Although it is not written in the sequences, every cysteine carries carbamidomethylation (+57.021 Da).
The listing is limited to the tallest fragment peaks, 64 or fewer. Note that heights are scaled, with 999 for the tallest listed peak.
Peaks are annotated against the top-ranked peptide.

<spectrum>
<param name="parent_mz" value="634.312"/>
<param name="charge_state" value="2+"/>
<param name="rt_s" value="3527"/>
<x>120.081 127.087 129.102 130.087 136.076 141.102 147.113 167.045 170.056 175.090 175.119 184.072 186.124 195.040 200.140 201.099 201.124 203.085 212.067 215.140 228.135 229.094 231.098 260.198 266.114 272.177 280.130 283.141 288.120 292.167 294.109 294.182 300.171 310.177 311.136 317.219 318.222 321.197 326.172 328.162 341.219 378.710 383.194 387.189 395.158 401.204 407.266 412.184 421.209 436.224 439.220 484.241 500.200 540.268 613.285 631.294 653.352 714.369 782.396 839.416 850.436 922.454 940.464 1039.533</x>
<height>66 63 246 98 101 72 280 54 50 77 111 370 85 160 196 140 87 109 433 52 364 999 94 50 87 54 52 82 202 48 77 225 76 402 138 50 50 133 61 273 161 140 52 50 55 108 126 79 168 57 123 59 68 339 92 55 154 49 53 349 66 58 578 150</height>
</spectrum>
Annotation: 147.113 [y1]; 310.177 [y2]; 439.220 [y3]; 540.268 [y4]; 653.352 [y5]; 782.396 [y6]; 839.416 [y7]; 940.464 [y8]; 1039.533 [y9]; 229.094 [b2]; 328.162 [b3]; 129.102 [y1-H2O]; 130.087 [y1-NH3]; 292.167 [y2-H2O]; 421.209 [y3-H2O]; 922.454 [y8-H2O]; 212.067 [b2-NH3]; 311.136 [b3-NH3]; 412.184 [b4-NH3]; 201.099 [a2]; 300.171 [a3]; 201.124 [int VT]; 215.140 [int IT]; 231.098 [int TE]; 288.120 [int TGE]; 387.189 [int VTGE]; 401.204 [int TGEI]; 136.076 [immonium Y]
Possible sequences:
1. NNVTGEITEYK, probability 99%
Share of listed intensity explained: 62%; Cleavages seen: 9 of 10; Source protein: Putative alkyl hydroperoxide reductase F subunit (trxB, D5RDF1); Protein positions: 218-228; Neutral mass: 1266.609 Da

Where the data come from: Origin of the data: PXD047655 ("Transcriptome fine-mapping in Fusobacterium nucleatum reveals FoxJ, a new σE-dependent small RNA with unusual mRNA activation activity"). This sample is of Fusobacterium nucleatum subsp. nucleatum ATCC 23726 origin. Cleavage enzyme: trypsin. Acquired on Orbitrap Fusion with HCD.